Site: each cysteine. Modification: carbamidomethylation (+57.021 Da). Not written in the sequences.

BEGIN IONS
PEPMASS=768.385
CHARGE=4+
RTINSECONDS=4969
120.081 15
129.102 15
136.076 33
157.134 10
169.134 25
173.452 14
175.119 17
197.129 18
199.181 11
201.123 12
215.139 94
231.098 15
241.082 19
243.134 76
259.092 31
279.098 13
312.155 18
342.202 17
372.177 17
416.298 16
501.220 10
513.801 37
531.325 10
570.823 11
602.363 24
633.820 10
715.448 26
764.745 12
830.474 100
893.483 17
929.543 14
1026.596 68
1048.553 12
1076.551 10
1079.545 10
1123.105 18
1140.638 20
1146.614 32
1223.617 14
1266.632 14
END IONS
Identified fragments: 175.119 is y1, 416.298 is y3, 531.325 is y4, 602.363 is y5, 715.448 is y6, 830.474 is y7, 929.543 is y8, 1026.596 is y9, 513.801 is y9^2, 1140.638 is y10, 570.823 is y10^2, 1048.553 is y18^2, 1146.614 is y20^2, 764.745 is y20^3, 243.134 is b2, 372.177 is b3, 501.220 is b4, 215.139 is a2, 169.134 is int PV-CO, 197.129 is int PV, 231.098 is int EE-CO, 241.082 is int EE-H2O, 259.092 is int EE, 279.098 is int YD, 312.155 is int DPV, 120.081 is Imm-F, 136.076 is Imm-Y
Plausible peptides:
- LEEEYDPVAFLHDICVNPVDIADLKR - 99%
PTMs: only the fixed ones | Chemical formula: C137H212N34O44S | Monoisotopic mass: 3069.5117 Da | Matched intensity: 82% | Bonds covered: 14 of 25 | Protein match: Polysulfide reductase, chain A (SMUL_3275, A0AA86APE7) | Precursor neutral mass: 3069.511 Da

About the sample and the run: The study's record names Sulfurospirillum multivorans and Sulfurospirillum cavolei NBRC 109482. Conditions of this sample: material: cells; extract: crude extract, short SDS gel cleanup. Proteins were subjected to digestion with trypsin. Spectra were recorded on Orbitrap Fusion using HCD fragmentation.